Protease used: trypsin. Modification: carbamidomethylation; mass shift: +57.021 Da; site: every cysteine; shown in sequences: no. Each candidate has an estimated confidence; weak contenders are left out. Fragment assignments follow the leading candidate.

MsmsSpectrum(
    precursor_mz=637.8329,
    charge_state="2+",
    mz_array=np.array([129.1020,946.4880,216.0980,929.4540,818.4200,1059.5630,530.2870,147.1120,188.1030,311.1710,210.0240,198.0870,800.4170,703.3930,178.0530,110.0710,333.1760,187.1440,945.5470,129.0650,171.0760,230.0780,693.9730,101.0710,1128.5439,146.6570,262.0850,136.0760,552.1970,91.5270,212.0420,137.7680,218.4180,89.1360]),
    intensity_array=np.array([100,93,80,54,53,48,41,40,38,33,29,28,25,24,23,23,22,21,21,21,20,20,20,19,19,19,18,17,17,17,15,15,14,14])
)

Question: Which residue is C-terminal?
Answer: K (lysine).

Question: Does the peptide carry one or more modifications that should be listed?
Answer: No, there is none to report.

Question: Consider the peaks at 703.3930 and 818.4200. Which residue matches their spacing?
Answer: The residue mass of aspartate (D) is 115.0269, which matches the gap of 115.0270.

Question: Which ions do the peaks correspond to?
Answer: y1 +K 147.1120 | y3 +GE 333.1760 | y6 +EKI 703.3930 | y7 +D 818.4200 | y8 +Q 946.4880 | y9 +I 1059.5630 | y9++ 530.2870 | b2 +NT 216.0980 | b10 1128.5439 | y1-H2O 129.1020 | y7-H2O 800.4170 | y8-NH3 929.4540 | b2-H2O 198.0870 | b3-H2O 311.1710 | a2 188.1030 | imm Q 101.0710

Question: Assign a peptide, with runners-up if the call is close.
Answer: {"NTIQDEKIGEK": "near certain, 99%"}

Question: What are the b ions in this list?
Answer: b2 and b10.

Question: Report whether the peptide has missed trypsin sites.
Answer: No cut occurred after K7, so the count is 1.

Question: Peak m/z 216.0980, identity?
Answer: For m/z 216.0980, the assignment is b2: the first 2 residues (NT), charge 1+.